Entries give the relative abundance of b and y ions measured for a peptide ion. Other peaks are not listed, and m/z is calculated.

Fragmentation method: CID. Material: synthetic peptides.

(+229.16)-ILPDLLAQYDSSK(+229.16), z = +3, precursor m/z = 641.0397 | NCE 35
232.1575;7.5 [y2^2]
343.2543;5.0 [b1]
376.2757;100.0 [y1]
414.7187;7.5 [y5^2]
456.3383;10.0 [b2]
463.3078;37.5 [y2]
478.7480;27.5 [y6^2]
514.2665;20.0 [y7^2]
550.3398;47.5 [y3]
570.8085;20.0 [y8^2]
627.3506;12.5 [y9^2]
665.3668;75.0 [y4]
668.4180;5.0 [b4]
733.3904;2.5 [y11^2]
781.5021;32.5 [b5]
789.9325;2.5 [y12^2]
828.4301;45.0 [y5]
894.5862;32.5 [b6]
956.4886;15.0 [y6]
965.6233;27.5 [b7]
1027.5258;5.0 [y7]
1093.6819;12.5 [b8]

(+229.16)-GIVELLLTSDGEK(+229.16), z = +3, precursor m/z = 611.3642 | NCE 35
376.2757;100.0 [y1]
382.7030;5.1 [y5^2]
400.2757;3.8 [b2]
433.2269;10.1 [y6^2]
489.7689;43.0 [y7^2]
499.3441;16.5 [b3]
505.3183;32.9 [y2]
546.3109;16.5 [y8^2]
562.3398;72.1 [y3]
602.8530;43.0 [y9^2]
628.3867;12.7 [b4]
677.3668;35.4 [y4]
716.9084;3.8 [y11^2]
741.4708;12.7 [b5]
764.3987;19.0 [y5]
773.4505;1.3 [y12^2]
854.5549;31.7 [b6]
865.4465;10.1 [y6]
967.6389;22.8 [b7]
978.5305;2.5 [y7]
1068.6866;7.6 [b8]

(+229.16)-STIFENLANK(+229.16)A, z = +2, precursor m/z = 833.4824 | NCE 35
317.2022;2.0 [b1]
418.2499;4.0 [b2]
430.2636;1.0 [y6^2]
447.3128;3.0 [y2]
531.3340;7.0 [b3]
561.3558;9.0 [y3]
568.3191;1.0 [y8^2]
624.8611;4.0 [y9^2]
632.3929;11.0 [y4]
675.3849;10.0 [y10^2]
678.4024;7.0 [b4]
745.4769;24.0 [y5]
788.9586;100.0 [b10^2]
807.4450;15.0 [b5]
859.5199;9.0 [y6]
921.4879;7.0 [b6]
988.5625;6.0 [y7]
1034.5720;8.0 [b7]
1105.6091;5.0 [b8]
1135.6309;13.0 [y8]
1219.6520;2.0 [b9]
1248.7150;3.0 [y9]
1349.7626;3.0 [y10]

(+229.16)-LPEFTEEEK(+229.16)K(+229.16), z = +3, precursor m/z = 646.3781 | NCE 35
343.2543;29.0 [b1]
367.2704;10.0 [y2^2]
376.2757;5.0 [y1]
431.7917;11.0 [y3^2]
496.3130;16.0 [y4^2]
560.8344;2.0 [y5^2]
569.3496;5.0 [b3]
611.3582;4.0 [y6^2]
684.8924;10.0 [y7^2]
716.4180;2.0 [b4]
733.5336;3.0 [y2]
749.4137;3.0 [y8^2]
781.4293;6.0 [b9^2]
797.9401;100.0 [y9^2]
817.4657;1.0 [b5]
862.5762;2.0 [y3]
946.5083;4.0 [b6]
991.6188;1.0 [y4]
1075.5509;3.0 [b7]
1204.5935;3.0 [b8]

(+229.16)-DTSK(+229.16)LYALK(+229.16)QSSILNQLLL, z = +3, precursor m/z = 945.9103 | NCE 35
675.9053;14.3 [b8^2]
854.5342;57.1 [b9^2]
913.5717;28.6 [y8]
918.5635;57.1 [b10^2]
962.0795;28.6 [b11^2]
1005.5956;57.1 [b12^2]
1062.1376;85.7 [b13^2]
1118.6797;85.7 [b14^2]
1175.7010;100.0 [b15^2]
1239.7303;100.0 [b16^2]
1246.2668;28.6 [y18^2]
1296.2725;42.9 [b17^2]

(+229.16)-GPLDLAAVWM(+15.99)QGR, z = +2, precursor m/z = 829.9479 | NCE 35
287.1917;6.0 [b1]
360.1990;2.0 [y3]
497.3285;4.0 [b3]
507.2344;2.0 [y4]
612.3555;100.0 [b4]
693.3137;8.0 [y5]
725.4395;9.0 [b5]
792.3821;4.0 [y6]
796.4766;9.0 [b6]
863.4193;7.0 [y7]
867.5137;13.0 [b7]
934.4564;6.0 [y8]
966.5822;22.0 [b8]
1047.5404;47.0 [y9]
1152.6615;6.0 [b9]
1162.5674;4.0 [y10]
1299.6969;2.0 [b10]
1372.7042;6.0 [y12]
1484.7769;2.0 [b12]

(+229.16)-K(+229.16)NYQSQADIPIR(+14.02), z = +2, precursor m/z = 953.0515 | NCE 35
399.2714;6.0 [y3]
512.3555;68.0 [y4]
587.4281;6.0 [b1]
604.3454;2.0 [b6^2]
627.3824;2.0 [y5]
639.8640;1.0 [b7^2]
697.3774;35.0 [b8^2]
698.4196;2.0 [y6]
701.4710;4.0 [b2]
753.9195;12.0 [b9^2]
802.4459;3.0 [b10^2]
858.9879;3.0 [b11^2]
864.5344;3.0 [b3]
913.5101;4.0 [y8]
992.5930;6.0 [b4]
1041.5687;2.0 [y9]
1079.6250;2.0 [b5]
1204.6321;4.0 [y10]
1207.6836;4.0 [b6]
1278.7207;3.0 [b7]
1318.6750;8.0 [y11]
1393.7476;100.0 [b8]
1506.8317;15.0 [b9]
1716.9685;4.0 [b11]

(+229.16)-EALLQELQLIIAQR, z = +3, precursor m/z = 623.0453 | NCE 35
244.1530;2.2 [y4^2]
303.1775;37.8 [y2]
357.2371;6.7 [y6^2]
374.2146;82.3 [y3]
421.2664;4.4 [y7^2]
430.2499;2.2 [b2]
477.8084;8.9 [y8^2]
487.2987;100.0 [y4]
542.3297;4.4 [y9^2]
543.3340;11.1 [b3]
600.3828;95.6 [y5]
606.3589;6.7 [y10^2]
656.4180;13.3 [b4]
713.4669;40.0 [y6]
784.4766;24.4 [b5]
841.5254;31.1 [y7]
913.5192;31.1 [b6]
954.6095;4.4 [y8]
1026.6033;6.7 [b7]
1083.6521;2.2 [y9]
1154.6619;4.4 [b8]

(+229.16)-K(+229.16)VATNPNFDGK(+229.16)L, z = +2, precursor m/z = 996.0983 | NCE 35
489.3598;2.0 [y2]
535.3422;1.0 [b6^2]
546.3813;95.0 [y3]
587.4281;41.0 [b1]
592.3636;2.0 [b7^2]
617.8351;1.0 [y9^2]
653.3536;2.0 [y10^2]
661.4082;10.0 [y4]
665.8978;2.0 [b8^2]
686.4965;18.0 [b2]
702.8879;5.0 [y11^2]
723.4113;14.0 [b9^2]
751.9220;3.0 [b10^2]
757.5336;20.0 [b3]
808.4766;10.0 [y5]
858.5813;18.0 [b4]
922.5195;10.0 [y6]
930.5510;99.0 [b11^2]
972.6243;65.0 [b5]
1019.5723;42.0 [y7]
1069.6770;3.0 [b6]
1133.6152;14.0 [y8]
1183.7200;9.0 [b7]
1234.6630;14.0 [y9]
1305.7001;21.0 [y10]
1330.7883;8.0 [b8]
1404.7684;24.0 [y11]
1445.8153;100.0 [b9]
1502.8368;3.0 [b10]

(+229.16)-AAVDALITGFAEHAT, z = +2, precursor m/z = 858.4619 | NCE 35
301.2073;2.0 [b1]
328.1616;6.0 [y3]
372.2444;4.0 [b2]
457.2041;2.0 [y4]
471.3128;4.0 [b3]
528.2413;3.0 [y5]
586.3398;25.0 [b4]
657.3769;11.0 [b5]
675.3097;3.0 [y6]
732.3311;8.0 [y7]
763.4142;100.0 [b13^2]
770.4610;28.0 [b6]
798.9328;74.0 [b14^2]
833.3788;10.0 [y8]
883.5450;28.0 [b7]
946.4629;4.0 [y9]
984.5927;12.0 [b8]
1041.6141;7.0 [b9]
1059.5470;2.0 [y10]
1130.5841;14.0 [y11]
1188.6826;13.0 [b10]
1245.6110;3.0 [y12]
1259.7197;14.0 [b11]
1344.6794;2.0 [y13]
1388.7623;38.0 [b12]
1415.7166;2.0 [y14]

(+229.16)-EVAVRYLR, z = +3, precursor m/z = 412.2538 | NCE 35
175.1190;29.0 [y1]
226.1368;2.0 [y3^2]
288.2030;13.0 [y2]
304.1874;4.0 [y4^2]
353.7216;8.0 [y5^2]
359.2128;47.0 [b1]
389.2401;7.0 [y6^2]
392.7476;100.0 [b5^2]
438.7743;79.0 [y7^2]
451.2664;53.0 [y3]
458.2812;49.0 [b2]
474.2792;44.0 [b6^2]
529.3184;85.0 [b3]
530.8213;80.0 [b7^2]
628.3867;14.0 [b4]